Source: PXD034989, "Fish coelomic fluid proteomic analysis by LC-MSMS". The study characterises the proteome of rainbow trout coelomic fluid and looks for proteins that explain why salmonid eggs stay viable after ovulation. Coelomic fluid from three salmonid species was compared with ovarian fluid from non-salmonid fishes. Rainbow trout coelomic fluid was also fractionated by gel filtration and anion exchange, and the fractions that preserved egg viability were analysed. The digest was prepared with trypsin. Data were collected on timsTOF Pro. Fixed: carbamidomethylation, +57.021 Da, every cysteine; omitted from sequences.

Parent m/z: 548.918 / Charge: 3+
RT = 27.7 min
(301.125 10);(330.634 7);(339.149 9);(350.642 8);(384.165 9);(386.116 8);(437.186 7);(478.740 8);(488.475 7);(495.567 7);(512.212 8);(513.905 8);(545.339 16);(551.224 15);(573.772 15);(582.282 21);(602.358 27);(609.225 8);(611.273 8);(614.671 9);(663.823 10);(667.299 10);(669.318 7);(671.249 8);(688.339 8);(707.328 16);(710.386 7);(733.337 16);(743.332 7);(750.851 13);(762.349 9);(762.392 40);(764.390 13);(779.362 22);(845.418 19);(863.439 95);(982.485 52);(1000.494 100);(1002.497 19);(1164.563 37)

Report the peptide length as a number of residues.
The peptide has 15 residues.

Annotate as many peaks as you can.
* 545.339 = y5
* 602.358 = y6 +G
* 762.392 = y7 +C
* 863.439 = y8 +T
* 1000.494 = y9 +H
* 582.282 = y10^2+ +Y
* 663.823 = y11^2+ +Y
* 707.328 = y12^2+ +S
* 750.851 = y13^2+ +S
* 779.362 = y14^2+ +G
* 845.418 = y8-H2O
* 982.485 = y9-H2O
* 573.772 = y10-NH3^2+
* 551.224 = internal SYYH

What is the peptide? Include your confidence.
SGSSYYHTCGGSLIR
Estimated confidence: high
Other contenders: none

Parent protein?
Elastase-1 (Q7SIG3, Salmo salar), residues 22 to 36 (not unique: other genes encoding it, 9).

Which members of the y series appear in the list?
y5, y6, y7, y8, y9, y10, y11, y12, y13 and y14.